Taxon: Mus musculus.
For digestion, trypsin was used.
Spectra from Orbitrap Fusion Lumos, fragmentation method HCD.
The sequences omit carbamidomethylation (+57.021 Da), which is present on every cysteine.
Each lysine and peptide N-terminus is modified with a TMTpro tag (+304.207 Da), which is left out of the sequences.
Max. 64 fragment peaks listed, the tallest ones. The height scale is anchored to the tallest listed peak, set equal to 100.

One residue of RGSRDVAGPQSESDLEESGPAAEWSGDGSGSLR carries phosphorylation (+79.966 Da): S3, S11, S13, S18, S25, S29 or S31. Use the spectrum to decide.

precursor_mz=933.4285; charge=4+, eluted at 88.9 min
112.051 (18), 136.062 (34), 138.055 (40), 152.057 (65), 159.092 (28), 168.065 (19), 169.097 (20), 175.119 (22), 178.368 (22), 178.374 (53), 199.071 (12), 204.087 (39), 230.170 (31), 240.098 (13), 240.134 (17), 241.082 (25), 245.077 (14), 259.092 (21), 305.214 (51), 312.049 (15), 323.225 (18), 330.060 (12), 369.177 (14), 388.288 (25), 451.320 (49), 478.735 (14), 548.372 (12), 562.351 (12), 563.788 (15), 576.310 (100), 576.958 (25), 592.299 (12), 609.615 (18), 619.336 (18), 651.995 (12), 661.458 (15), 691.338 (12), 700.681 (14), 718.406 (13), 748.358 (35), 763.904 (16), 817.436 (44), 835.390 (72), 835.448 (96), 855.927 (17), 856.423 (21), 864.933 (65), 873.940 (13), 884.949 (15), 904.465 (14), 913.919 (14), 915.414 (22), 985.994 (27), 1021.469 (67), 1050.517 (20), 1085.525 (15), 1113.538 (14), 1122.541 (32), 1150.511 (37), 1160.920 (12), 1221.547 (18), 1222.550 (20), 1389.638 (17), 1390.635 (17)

So it is S3: RGS[Phospho]RDVAGPQSESDLEESGPAAEWSGDGSGSLR. b5++ at 478.735, b7++ at 563.788 and b8++ at 592.299 will fit S3 but will not fit S11. It is S3, and not S13, that fits b5++ at 478.735, b7++ at 563.788 and b8++ at 592.299. Ion evidence (b5++ at 478.735, b7++ at 563.788 and b14+++ at 609.615) fits S3, not S18.

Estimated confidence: 0.98
Annotated peaks:
- 576.310: y6+
- 835.390: y9+
- 1021.469: y10+
- 864.933: b14-H3PO4++
- 305.214: cleaved tag
- 1150.511: y11+
- 748.358: y8+
- 1122.541: b19-H3PO4++
- 159.092: W immonium
- 985.994: b16-H3PO4++
- 175.119: y1+
- 1050.517: b17-H3PO4++
- 1222.550: y12+ iso1
- 1221.547: y12+
- 609.615: b14+++
- 1390.635: y14+ iso1
- 240.134: int PAA
- 1389.638: y14+
- 763.904: b12-H3PO4++
- 563.788: b7++
- 369.177: int PAAE
- 478.735: b5++
- 913.919: b14++
- 592.299: b8++
- 691.338: y7+